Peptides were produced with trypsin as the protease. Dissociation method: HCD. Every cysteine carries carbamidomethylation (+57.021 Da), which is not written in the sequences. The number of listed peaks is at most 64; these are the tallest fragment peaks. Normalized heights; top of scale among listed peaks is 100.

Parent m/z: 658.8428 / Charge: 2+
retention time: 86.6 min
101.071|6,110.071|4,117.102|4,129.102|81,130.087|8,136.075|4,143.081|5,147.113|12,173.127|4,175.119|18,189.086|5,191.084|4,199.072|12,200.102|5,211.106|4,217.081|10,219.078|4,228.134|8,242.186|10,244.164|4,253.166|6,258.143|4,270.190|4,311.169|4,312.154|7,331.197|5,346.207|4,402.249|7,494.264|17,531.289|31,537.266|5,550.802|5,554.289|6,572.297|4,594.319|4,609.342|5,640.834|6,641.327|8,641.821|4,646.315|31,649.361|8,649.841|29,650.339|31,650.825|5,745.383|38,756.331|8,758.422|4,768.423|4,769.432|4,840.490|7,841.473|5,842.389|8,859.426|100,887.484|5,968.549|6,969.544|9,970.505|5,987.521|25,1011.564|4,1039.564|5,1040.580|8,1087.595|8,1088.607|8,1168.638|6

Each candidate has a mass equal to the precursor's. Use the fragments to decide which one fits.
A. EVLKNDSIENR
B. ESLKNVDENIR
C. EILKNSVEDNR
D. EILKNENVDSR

B, peptide ESLKNVDENIR. Compare the matched b and y ions: 3 for A, 12 for B, 2 for C and 2 for D.

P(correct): 0.99
Fragment assignments: y1 175.119, y3 402.249, y4 531.289, y5 646.315, y6 745.383, y7 859.426, y8 987.521, y8^2 494.264, y9^2 550.802, y10^2 594.319, b2 217.081, b5 572.297, y2-H2O 270.190, b2-H2O 199.072, b3-H2O 312.154, b5-H2O 554.289, a2 189.086, parent-H2O^2 649.841, internal NI 228.134, internal LK 242.186, parent-H2O^2+i 650.339